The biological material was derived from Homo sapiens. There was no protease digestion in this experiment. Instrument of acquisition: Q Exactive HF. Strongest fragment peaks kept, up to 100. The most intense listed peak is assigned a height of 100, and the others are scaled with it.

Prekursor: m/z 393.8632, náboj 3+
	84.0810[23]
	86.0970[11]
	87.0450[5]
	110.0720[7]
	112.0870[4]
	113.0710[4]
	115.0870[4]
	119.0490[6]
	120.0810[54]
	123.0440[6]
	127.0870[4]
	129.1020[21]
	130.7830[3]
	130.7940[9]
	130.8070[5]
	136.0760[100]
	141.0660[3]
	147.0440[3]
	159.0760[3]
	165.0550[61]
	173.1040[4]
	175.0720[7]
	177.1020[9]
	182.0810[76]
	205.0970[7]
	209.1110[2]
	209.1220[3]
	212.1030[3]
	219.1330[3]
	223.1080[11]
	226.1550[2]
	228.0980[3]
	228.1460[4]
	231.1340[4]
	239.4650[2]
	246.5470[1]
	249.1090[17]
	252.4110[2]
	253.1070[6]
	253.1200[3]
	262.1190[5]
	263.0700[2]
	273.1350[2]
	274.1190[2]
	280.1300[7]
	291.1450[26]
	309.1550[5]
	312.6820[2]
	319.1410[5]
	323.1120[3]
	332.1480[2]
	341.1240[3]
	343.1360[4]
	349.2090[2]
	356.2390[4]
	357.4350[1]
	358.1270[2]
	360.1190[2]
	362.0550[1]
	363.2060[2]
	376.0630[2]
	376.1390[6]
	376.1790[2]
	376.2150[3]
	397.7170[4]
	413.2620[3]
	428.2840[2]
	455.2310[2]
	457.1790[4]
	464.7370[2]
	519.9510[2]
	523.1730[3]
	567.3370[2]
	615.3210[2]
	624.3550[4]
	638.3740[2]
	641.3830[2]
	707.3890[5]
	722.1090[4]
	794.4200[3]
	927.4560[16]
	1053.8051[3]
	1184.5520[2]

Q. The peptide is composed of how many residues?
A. Length: 12 residues.

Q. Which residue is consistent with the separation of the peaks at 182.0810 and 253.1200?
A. The gap comes to 71.0390. The residue that fits is alanine (A), residue mass 71.0371.

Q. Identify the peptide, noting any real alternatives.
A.
#1 RAKGPGGTSDAY (confidence 0.99)

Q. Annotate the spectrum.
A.
y1+	182.0810
y2+	253.1200
b2+	228.1460
b3+	356.2390
b4+	413.2620
b6+	567.3370
b7+	624.3550
b7++	312.6820
b8++	363.2060
b10+	927.4560
b8-H2O+	707.3890
b9-H2O+	794.4200
b9-H2O++	397.7170
b10-H2O++	455.2310
int. GPG	212.1030
imm K-NH3	84.0810
imm R-NH3	112.0870
imm Y	136.0760